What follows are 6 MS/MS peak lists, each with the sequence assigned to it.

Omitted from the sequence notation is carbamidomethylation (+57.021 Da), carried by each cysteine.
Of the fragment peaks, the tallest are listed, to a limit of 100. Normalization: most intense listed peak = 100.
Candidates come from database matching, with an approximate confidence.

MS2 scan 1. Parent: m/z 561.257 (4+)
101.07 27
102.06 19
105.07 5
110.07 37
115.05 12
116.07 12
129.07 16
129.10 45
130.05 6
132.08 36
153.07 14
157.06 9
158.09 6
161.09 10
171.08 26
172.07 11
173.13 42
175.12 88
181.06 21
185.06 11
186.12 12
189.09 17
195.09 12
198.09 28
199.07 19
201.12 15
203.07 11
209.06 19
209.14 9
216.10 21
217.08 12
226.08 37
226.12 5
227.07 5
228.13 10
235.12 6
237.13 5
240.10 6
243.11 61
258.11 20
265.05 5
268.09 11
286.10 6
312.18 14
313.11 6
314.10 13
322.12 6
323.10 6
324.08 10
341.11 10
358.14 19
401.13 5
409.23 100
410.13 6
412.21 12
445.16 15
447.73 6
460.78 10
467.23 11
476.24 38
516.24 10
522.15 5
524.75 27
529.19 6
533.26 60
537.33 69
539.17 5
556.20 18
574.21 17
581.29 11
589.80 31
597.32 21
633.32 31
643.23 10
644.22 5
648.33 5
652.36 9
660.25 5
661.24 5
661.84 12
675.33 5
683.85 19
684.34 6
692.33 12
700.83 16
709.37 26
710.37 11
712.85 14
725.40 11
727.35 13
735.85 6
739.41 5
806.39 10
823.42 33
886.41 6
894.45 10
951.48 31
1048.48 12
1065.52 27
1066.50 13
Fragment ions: 175.12 [y(1)], 312.18 [y(2)], 409.23 [y(3)], 537.33 [y(4)], 652.36 [y(5)], 709.37 [y(6)], 823.42 [y(7)], 412.21 [y(7)^2], 894.45 [y(8)], 447.73 [y(8)^2], 951.48 [y(9)], 476.24 [y(9)^2], 1065.52 [y(10)], 533.26 [y(10)^2], 589.80 [y(11)^2], 633.32 [y(12)^2], 683.85 [y(13)^2], 727.35 [y(14)^2], 243.11 [b(2)], 358.14 [b(3)], 445.16 [b(4)], 574.21 [b(5)], 661.24 [b(6)], 158.09 [y(1)-NH3], 806.39 [y(7)-NH3], 467.23 [y(9)-H2O^2], 1048.48 [y(10)-NH3], 524.75 [y(10)-NH3^2], 581.29 [y(11)-NH3^2], 675.33 [y(13)-NH3^2], 226.08 [b(2)-NH3], 341.11 [b(3)-NH3], 556.20 [b(5)-H2O], 643.23 [b(6)-H2O], 644.22 [b(6)-NH3], 129.07 [internal GA], 161.09 [internal ST-CO], 171.08 [internal ST-H2O], 172.07 [internal NG], 173.13 [internal SL-CO], 185.06 [internal DS-H2O], 189.09 [internal ST], 198.09 [internal SQ-H2O], 199.07 [internal SE-H2O], 201.12 [internal SL], 203.07 [internal DS], 216.10 [internal SQ], 217.08 [internal SE], 228.13 [internal LN], 235.12 [internal PH], 101.07 [immonium Q], 102.06 [immonium E], 110.07 [immonium H]
Proposed sequence: NQDSESQSTSLNGANGDKPHR, near certain, 99%
Observed mass: 2240.999 Da

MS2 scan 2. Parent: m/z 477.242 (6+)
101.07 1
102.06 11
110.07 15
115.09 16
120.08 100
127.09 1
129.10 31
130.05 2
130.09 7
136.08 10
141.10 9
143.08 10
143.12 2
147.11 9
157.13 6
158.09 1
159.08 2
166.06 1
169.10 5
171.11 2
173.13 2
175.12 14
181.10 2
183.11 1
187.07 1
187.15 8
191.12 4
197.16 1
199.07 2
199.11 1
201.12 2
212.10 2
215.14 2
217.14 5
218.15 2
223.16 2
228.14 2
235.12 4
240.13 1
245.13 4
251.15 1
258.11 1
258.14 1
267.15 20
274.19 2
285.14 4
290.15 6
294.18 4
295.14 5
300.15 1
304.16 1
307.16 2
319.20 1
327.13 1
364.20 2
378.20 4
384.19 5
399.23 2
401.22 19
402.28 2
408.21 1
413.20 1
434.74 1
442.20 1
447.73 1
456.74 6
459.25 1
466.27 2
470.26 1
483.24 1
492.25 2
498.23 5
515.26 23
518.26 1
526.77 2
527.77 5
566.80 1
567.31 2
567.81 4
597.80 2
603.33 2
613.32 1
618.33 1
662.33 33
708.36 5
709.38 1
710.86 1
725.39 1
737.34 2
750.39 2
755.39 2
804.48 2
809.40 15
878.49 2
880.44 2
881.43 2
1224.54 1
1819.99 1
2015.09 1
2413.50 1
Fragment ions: 147.11 [y(1)], 218.15 [y(2)], 319.20 [y(3)], 466.27 [y(4)], 603.33 [y(5)], 750.39 [y(6)], 878.49 [y(7)], 567.31 [y(10)^2], 710.86 [y(13)^2], 143.08 [b(2)], 240.13 [b(3)], 618.33 [b(7)], 755.39 [b(8)], 378.20 [b(8)^2], 434.74 [b(9)^2], 470.26 [b(10)^2], 527.77 [b(11)^2], 129.10 [y(1)-H2O], 130.09 [y(1)-NH3], 201.12 [y(2)-NH3], 597.80 [b(13)-H2O^2], 662.33 [b(14)-H2O^2], 115.09 [a(2)], 141.10 [internal AP-CO], 159.08 [internal AS], 169.10 [internal AP], 171.11 [internal PT-CO], 181.10 [internal PT-H2O], 187.07 [internal AD], 199.11 [internal PT], 223.16 [internal IH-CO], 235.12 [internal PH], 251.15 [internal IH], 258.11 [internal ADA], 285.14 [internal FH], 442.20 [internal PATDG], 613.32 [internal PHGAIH], 102.06 [immonium E], 110.07 [immonium H], 120.08 [immonium F]
Proposed sequence: AAPHGAIHLADASEPATDGPTKFHFTAK, near certain, 99%
Observed mass: 2857.408 Da

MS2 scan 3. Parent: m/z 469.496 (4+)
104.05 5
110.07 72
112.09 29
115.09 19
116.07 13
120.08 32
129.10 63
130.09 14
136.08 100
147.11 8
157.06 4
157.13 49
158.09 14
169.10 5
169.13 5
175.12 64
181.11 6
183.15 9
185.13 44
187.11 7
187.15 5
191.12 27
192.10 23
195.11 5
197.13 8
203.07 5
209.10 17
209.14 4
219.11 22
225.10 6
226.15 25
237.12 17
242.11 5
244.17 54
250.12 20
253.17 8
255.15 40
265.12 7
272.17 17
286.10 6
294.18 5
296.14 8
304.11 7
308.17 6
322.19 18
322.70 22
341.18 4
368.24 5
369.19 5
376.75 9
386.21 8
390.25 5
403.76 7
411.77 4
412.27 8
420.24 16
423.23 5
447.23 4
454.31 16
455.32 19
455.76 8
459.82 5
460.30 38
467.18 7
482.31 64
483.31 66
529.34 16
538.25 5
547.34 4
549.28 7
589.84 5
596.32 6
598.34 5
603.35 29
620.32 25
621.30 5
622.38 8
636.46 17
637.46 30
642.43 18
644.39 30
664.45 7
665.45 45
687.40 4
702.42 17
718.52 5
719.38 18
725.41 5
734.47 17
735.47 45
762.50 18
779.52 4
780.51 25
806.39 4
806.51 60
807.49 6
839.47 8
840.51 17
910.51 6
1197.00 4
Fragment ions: 147.11 [y(1)], 244.17 [y(2)], 603.35 [y(6)], 702.42 [y(7)], 839.47 [y(8)], 420.24 [y(8)^2], 910.51 [y(9)], 455.76 [y(9)^2], 598.34 [y(12)^2], 265.12 [b(2)], 467.18 [b(4)], 129.10 [y(1)-H2O], 130.09 [y(1)-NH3], 226.15 [y(2)-H2O], 237.12 [a(2)], 286.10 [internal TSD-H2O], 304.11 [internal TSD], 308.17 [internal AHV], 322.19 [internal LAH], 110.07 [immonium H], 136.08 [immonium Y]
Proposed sequence: YTSDVNATLAHVGSSKPK, near certain, 99%
Observed mass: 1873.955 Da

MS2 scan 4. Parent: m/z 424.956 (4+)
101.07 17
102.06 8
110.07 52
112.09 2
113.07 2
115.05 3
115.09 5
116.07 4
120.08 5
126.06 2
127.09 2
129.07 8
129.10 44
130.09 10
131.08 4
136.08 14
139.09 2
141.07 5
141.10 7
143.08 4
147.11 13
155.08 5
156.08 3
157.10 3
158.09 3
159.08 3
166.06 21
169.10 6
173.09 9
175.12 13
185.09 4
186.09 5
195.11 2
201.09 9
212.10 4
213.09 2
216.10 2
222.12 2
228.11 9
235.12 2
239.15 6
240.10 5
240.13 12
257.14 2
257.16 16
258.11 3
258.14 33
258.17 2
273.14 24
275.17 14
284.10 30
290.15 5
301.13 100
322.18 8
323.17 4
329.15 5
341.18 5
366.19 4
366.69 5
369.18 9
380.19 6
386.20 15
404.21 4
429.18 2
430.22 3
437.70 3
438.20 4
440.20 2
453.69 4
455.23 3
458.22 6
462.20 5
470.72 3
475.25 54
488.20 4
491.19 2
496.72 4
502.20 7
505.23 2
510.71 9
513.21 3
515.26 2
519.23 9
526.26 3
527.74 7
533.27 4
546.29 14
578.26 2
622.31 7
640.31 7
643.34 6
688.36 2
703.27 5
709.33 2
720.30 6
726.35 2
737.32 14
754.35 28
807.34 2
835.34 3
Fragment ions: 147.11 [y(1)], 275.17 [y(2)], 404.21 [y(3)], 475.25 [y(4)], 546.29 [y(5)], 643.34 [y(6)], 322.18 [y(6)^2], 301.13 [b(2)], 513.21 [b(4)], 470.72 [b(8)^2], 527.74 [b(9)^2], 129.10 [y(1)-H2O], 130.09 [y(1)-NH3], 257.16 [y(2)-H2O], 258.14 [y(2)-NH3], 386.20 [y(3)-H2O], 458.22 [y(4)-NH3], 462.20 [b(8)-NH3^2], 519.23 [b(9)-NH3^2], 273.14 [a(2)], 115.09 [internal AA-CO], 141.10 [internal PA-CO], 143.08 [internal AA], 158.09 [internal NA-CO], 169.10 [internal PA], 173.09 [internal AE-CO], 185.09 [internal PD-CO], 186.09 [internal NA], 201.09 [internal AE], 212.10 [internal NP], 213.09 [internal PD], 235.12 [internal HP], 240.10 [internal EQ-H2O], 240.13 [internal PAA], 258.11 [internal EQ], 329.15 [internal AEQ], 341.18 [internal PDK], 369.18 [internal PAAE], 455.23 [internal PDKN], 526.26 [internal PDKNA], 640.31 [internal PDKNAN], 101.07 [immonium Q], 102.06 [immonium E], 110.07 [immonium H], 136.08 [immonium Y]
Proposed sequence: YHPDKNANNPAAEQK, near certain, 99%
Observed mass: 1695.795 Da

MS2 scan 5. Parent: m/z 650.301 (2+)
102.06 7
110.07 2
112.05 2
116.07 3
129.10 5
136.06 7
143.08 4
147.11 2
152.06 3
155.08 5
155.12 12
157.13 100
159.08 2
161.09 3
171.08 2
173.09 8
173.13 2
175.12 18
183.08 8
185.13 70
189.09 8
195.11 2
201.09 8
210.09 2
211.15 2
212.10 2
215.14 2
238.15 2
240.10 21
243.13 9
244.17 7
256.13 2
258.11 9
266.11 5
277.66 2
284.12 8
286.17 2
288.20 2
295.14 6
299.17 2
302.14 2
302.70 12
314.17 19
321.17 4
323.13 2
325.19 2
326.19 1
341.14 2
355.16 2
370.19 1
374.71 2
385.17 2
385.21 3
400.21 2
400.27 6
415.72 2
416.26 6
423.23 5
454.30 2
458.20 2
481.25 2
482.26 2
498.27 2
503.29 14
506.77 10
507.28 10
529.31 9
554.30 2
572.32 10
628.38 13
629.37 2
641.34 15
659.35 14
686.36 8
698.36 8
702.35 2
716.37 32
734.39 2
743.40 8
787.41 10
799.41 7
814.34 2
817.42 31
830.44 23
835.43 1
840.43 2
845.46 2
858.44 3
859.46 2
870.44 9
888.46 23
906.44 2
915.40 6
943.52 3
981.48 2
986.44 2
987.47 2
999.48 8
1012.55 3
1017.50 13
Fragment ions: 175.12 [y(1)], 288.20 [y(2)], 416.26 [y(4)], 503.29 [y(5)], 814.34 [y(8)], 915.40 [y(9)], 458.20 [y(9)^2], 986.44 [y(10)], 185.13 [b(2)], 314.17 [b(3)], 385.21 [b(4)], 572.32 [y(6)-H3PO4], 659.35 [y(7)-H3PO4], 716.37 [y(8)-H3PO4], 817.42 [y(9)-H3PO4], 888.46 [y(10)-H3PO4], 1017.50 [y(11)-H3PO4], 157.13 [a(2)], 286.17 [a(3)], 155.08 [internal AT-H2O], 159.08 [internal TG], 173.09 [internal AT], 183.08 [internal EA-H2O], 201.09 [internal EA], 215.14 [internal LE-CO], 243.13 [internal LE], 284.12 [internal EAT-H2O], 302.14 [internal EAT], 102.06 [immonium E]
Proposed sequence: ALEATGSS(ph)SGAIR, very likely, 85%; or ALEATGS(ph)SSGAIR, long shot, 10%
Observed mass: 1298.587 Da

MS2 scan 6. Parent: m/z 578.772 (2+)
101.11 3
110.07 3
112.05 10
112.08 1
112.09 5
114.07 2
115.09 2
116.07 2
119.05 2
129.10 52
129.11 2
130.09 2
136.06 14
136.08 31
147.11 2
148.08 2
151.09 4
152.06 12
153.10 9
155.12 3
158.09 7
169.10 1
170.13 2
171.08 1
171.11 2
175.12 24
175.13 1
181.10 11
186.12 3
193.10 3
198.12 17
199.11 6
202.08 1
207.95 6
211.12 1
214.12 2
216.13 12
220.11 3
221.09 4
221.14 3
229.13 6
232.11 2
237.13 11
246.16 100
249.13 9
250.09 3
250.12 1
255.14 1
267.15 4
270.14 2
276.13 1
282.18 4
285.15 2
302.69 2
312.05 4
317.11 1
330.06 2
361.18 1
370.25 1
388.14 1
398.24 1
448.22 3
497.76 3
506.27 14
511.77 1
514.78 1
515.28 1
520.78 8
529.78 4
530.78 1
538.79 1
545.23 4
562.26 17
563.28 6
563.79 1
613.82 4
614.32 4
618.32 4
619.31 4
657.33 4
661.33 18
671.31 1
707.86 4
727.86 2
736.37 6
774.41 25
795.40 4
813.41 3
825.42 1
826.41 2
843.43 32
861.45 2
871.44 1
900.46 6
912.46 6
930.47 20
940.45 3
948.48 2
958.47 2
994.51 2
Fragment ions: 175.12 [y(1)], 246.16 [y(2)], 361.18 [y(3)], 448.22 [y(4)], 562.26 [y(5)], 661.33 [y(6)], 774.41 [y(7)], 216.13 [b(2)], 158.09 [y(1)-NH3], 229.13 [y(2)-NH3], 545.23 [y(5)-NH3], 843.43 [y(8)-H3PO4], 930.47 [y(9)-H3PO4], 198.12 [b(2)-H2O], 199.11 [b(2)-NH3], 285.15 [b(3)-H3PO4], 398.24 [b(4)-H3PO4], 813.41 [b(8)-H3PO4], 101.11 [a(1)], 529.78 [prec-H3PO4^2], 186.12 [internal VN-CO], 202.08 [internal NS], 214.12 [internal VN], 317.11 [internal NSD], 112.09 [immonium R-NH3], 129.11 [immonium R]
Proposed sequence: KSS(ph)LVNSDAR, very likely, 95%
Observed mass: 1155.529 Da

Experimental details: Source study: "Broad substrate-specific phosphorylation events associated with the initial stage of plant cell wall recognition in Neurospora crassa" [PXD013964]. Origin (species): Neurospora crassa. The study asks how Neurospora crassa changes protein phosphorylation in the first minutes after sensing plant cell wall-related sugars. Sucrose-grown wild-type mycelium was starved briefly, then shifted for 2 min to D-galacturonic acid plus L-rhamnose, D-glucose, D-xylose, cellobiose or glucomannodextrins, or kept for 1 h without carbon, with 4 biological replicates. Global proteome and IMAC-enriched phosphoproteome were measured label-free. Enzyme used for proteolysis: trypsin. Acquired on Q Exactive.